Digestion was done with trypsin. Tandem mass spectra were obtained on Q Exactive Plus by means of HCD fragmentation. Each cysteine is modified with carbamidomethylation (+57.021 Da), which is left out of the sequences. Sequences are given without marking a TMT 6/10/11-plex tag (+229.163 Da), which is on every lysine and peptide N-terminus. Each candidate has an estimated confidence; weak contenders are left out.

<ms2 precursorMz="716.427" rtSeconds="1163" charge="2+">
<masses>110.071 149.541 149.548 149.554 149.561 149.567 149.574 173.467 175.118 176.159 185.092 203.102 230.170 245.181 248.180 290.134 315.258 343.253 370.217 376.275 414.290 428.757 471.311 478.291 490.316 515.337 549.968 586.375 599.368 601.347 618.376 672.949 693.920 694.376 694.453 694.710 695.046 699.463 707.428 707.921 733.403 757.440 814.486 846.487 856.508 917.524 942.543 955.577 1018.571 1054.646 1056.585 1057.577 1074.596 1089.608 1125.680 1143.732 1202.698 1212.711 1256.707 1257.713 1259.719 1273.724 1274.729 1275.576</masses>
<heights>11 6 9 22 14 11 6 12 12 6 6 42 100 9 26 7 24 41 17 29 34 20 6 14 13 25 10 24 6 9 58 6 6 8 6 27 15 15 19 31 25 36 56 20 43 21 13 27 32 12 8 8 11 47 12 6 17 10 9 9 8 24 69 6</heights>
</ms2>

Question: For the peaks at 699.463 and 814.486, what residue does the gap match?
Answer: Observed 115.023, residue mass 115.027, matched to aspartate (D).

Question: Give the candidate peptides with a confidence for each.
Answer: LATALDQNK [almost certain, 99%]

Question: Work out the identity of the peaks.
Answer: 230.170: whole tag | 618.376: y3 | 814.486: b6 | 1089.608: y8 | 343.253: b1 | 414.290: b2 | 1018.571: y7 | 707.921: p-NH3 2+ | 376.275: y1 | 515.337: b3 | 733.403: y4 | 586.375: b4 | 315.258: a1 | 917.524: y6 | 846.487: y5 | 707.428: p-H2O 2+ | 699.463: b5 | 490.316: y2 | 942.543: b7 | 601.347: y3-NH3 | 1056.585: b8